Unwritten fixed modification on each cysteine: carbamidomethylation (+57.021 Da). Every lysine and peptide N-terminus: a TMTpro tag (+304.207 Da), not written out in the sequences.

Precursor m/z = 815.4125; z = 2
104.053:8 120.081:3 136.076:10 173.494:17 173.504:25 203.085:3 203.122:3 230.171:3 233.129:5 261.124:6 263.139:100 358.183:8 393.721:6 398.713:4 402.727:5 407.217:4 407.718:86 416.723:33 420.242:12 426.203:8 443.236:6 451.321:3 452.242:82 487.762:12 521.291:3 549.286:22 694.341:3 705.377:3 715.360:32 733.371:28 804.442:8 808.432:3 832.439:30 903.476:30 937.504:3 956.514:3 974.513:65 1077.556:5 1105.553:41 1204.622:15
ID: DEPSVAAMVYPF (very strong, 99%)
Modifications: only the fixed ones | Calculated mass: 1628.8081 Da | Mass error: +1.4 ppm | Backbone bonds with an ion: 9 of 11 | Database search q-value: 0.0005 | Protein: ATP-citrate synthase (Acly, Q91V92) | Residues the ladder does not order: P3-S4, P11-F12
Ion assignments:
104.05 imm(M)
120.08 imm(F)
136.08 imm(Y)
203.09 internal AM
233.13 internal YP-CO
261.12 internal YP
263.14 y2
420.24 b1
426.20 y3
521.29 a2
549.29 b2
705.38 a4
715.36 b4-H2O
733.37 b4
804.44 a5
832.44 b5
903.48 b6
974.51 b7
1077.56 a8
1105.55 b8
1204.62 b9

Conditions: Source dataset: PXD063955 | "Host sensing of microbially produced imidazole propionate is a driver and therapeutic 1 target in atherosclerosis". In terms of species, the sample is from Mus musculus. The study tests whether the microbial metabolite imidazole propionate (ImP) drives atherosclerosis through the imidazoline-1 receptor in myeloid cells. Mouse bone marrow-derived macrophages and embryonic fibroblasts were treated in vitro with or without ImP (10 µM), with or without the receptor antagonist AGN192403, for 3 h, then analysed by proteomics and phosphoproteomics. The proteins underwent trypsin digestion. MS instrument: Orbitrap Fusion | fragmentation: HCD.